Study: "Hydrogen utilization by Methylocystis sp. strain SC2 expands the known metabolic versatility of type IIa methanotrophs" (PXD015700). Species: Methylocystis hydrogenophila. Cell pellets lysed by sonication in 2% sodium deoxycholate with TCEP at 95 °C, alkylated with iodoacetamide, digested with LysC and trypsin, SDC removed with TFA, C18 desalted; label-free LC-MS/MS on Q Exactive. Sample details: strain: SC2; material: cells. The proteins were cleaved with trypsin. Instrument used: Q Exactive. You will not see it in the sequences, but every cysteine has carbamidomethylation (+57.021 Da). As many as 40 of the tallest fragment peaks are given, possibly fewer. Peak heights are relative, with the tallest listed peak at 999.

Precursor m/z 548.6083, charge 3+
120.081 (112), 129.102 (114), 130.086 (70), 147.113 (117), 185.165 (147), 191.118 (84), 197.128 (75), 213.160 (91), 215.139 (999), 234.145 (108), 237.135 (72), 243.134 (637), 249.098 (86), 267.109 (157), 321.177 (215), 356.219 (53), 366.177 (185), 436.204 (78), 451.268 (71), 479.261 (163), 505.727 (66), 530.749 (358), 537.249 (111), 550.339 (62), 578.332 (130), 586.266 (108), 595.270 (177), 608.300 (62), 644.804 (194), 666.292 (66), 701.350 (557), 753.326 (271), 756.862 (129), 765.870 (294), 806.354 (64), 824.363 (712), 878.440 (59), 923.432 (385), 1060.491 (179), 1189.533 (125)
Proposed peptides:
* LELVEHVASETDSSK (prob. 0.99)
PTMs: none
Chemical formula: C69H114N18O28
Mass error: -1.2 ppm
Intensity explained: 91%
Cleavages seen: 14 of 14
From protein: HU family DNA-binding protein (EHO51_09865, A0A3G8M744)
Location: 4-18
Neutral mass: 1642.803 Da
Interpreted peaks: 129.102 -> y1-H2O | 130.086 -> y1-NH3 | 147.113 -> y1 | 185.165 -> internal LV-CO | 213.160 -> internal LV | 215.139 -> a2 | 234.145 -> y2 | 237.135 -> internal HV | 243.134 -> b2 | 249.098 -> internal EH-H2O | 267.109 -> internal EH | 321.177 -> y3 | 356.219 -> b3 | 366.177 -> internal VEH | 436.204 -> y4 | 479.261 -> internal LVEH | 530.749 -> y10++ | 537.249 -> y5 | 586.266 -> y11-H2O++ | 595.270 -> y11++ | 644.804 -> y12++ | 666.292 -> y6 | 701.350 -> y13++ | 753.326 -> y7 | 756.862 -> y14-H2O++ | 765.870 -> y14++ | 806.354 -> y8-H2O | 824.363 -> y8 | 923.432 -> y9 | 1060.491 -> y10 | 1189.533 -> y11